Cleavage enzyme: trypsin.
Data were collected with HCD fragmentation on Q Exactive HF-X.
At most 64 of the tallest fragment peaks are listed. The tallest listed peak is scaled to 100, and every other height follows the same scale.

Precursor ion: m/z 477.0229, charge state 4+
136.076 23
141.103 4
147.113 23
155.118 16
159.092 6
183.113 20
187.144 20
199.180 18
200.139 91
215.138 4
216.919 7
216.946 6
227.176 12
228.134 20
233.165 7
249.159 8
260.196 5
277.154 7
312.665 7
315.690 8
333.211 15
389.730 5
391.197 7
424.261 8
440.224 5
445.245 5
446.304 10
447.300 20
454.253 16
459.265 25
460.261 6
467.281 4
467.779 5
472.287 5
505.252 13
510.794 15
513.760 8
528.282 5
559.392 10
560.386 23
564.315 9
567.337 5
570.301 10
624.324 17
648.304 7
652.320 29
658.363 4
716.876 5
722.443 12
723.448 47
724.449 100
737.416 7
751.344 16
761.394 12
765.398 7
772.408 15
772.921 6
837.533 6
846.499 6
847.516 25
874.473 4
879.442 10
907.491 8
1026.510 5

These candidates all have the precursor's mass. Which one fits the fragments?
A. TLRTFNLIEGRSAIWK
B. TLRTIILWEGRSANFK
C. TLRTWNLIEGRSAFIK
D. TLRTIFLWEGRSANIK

Selected: C, TLRTWNLIEGRSAFIK.

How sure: 99%
Fragment assignments: 147.113 is y1, 159.092 is Imm-W, 187.144 is a2, 215.138 is b2, 228.134 is b4-NH3(2+), 260.196 is y2, 389.730 is y7(2+), 445.245 is y8-H2O(2+), 454.253 is y8(2+), 472.287 is b4, 510.794 is y9(2+), 564.315 is b9(2+), 567.337 is y10(2+), 658.363 is b5, 772.408 is b6, 907.491 is y8
Likely co-fragmented peptide: SRGFGFILFKDSSSVEK, 4+, precursor 476.75. Ions: 505.252 is b5, 652.320 is b6, 751.344 is y7, 765.398 is b7, 879.442 is y8, 1026.510 is y9